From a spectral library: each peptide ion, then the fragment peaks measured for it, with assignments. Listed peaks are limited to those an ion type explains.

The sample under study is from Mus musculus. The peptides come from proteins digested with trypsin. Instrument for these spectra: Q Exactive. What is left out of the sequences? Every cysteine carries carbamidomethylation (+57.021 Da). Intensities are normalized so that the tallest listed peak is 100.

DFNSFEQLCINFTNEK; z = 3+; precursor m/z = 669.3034
133.043 30 imm(C(cam))
235.107 99 a2
244.093 8 internal NE
246.127 16 y4++
258.145 9 y2-H2O
263.102 16 b2
274.120 8 internal LC
277.117 11 internal FE
388.164 12 internal CIN
390.198 31 y3
446.167 10 b4-H2O
464.178 16 b4
491.246 46 y4
492.209 15 internal SFEQ
638.314 36 y5
752.356 100 y6
865.439 63 y7
1025.470 41 y8
Match confidence: 0.99

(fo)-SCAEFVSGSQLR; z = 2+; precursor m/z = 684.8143
158.093 10 y1-NH3
175.119 22 y1
201.087 5 internal AE
258.055 9 b2-H2O
276.065 23 b2
288.203 7 y2
347.103 36 b3
458.134 24 b4-H2O
476.145 54 b4
560.315 21 y5
647.348 100 y6
746.416 55 y7
893.487 54 y8
1022.526 11 y9
Match confidence: 0.90

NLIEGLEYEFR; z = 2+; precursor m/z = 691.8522
136.076 5 imm(Y)
158.093 3 y1-NH3
175.119 10 y1
199.181 4 internal LI-CO
200.140 87 a2
215.139 7 internal IE-CO
227.176 2 internal LI
228.135 38 b2
243.134 7 internal IE
265.118 2 internal EY-CO
275.103 1 internal EY-H2O
282.145 1 internal IEG-H2O
293.113 3 internal EY
300.156 8 internal IEG
305.160 5 y2-NH3
322.188 23 y2
323.208 5 b3-H2O
324.192 4 b3-NH3
341.219 24 b3
429.198 3 internal EGLE
451.230 3 y3
597.266 3 y4-NH3
614.294 20 y4
725.327 3 y5-H2O
743.337 20 y5
856.421 9 y6
896.420 3 y7-NH3
913.442 73 y7
1024.474 17 y8-H2O
1042.485 100 y8
1138.544 1 y9-NH3
1155.569 69 y9
Match confidence: 0.99